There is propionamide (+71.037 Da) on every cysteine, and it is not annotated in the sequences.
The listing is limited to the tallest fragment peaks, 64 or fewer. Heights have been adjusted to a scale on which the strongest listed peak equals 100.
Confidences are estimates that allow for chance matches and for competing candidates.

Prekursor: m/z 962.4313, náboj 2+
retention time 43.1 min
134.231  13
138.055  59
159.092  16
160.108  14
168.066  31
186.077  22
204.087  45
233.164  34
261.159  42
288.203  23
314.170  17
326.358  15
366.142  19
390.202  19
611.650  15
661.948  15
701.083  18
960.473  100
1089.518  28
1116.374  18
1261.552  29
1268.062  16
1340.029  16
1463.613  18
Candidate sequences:
- FLEASDGDEPGTTNSDLR - probable, 90%
Molecular formula: C79H122N22O34
Precursor error: -0.7 ppm
Bond coverage: 6 of 17
Protein match: Cadherin-16 (CDH16, Q5E9G7)
Observed mass: 1922.848 Da
Cleavage: one end was not made by the enzyme
Stretches of unproven order: F1-L2, S5-D8, P10-D16, L17-R18
Fragment assignments:
134.231  13 "unassigned"
138.055  59 "unassigned"
159.092  16 "unassigned"
160.108  14 "unassigned"
168.066  31 "unassigned"
186.077  22 "unassigned"
204.087  45 "unassigned"
233.164  34 "a2"
261.159  42 "b2"
288.203  23 "y2"
314.170  17 "internal LEA"
326.358  15 "unassigned"
366.142  19 "unassigned"
390.202  19 "b3"
611.650  15 "unassigned"
661.948  15 "unassigned"
701.083  18 "unassigned"
960.473  100 "y9"
1089.518  28 "y10"
1116.374  18 "unassigned"
1261.552  29 "unassigned"
1268.062  16 "unassigned"
1340.029  16 "unassigned"
1463.613  18 "y14"

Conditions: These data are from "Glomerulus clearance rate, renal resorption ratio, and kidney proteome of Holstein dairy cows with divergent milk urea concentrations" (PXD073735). Source species: Bos taurus. Recorded for this sample: strain: German Holstein; material: kidney cortex and medulla; medium: total mixed ration, 15% crude protein. Proteins were proteolysed with trypsin. These spectra were measured on Q Exactive HF.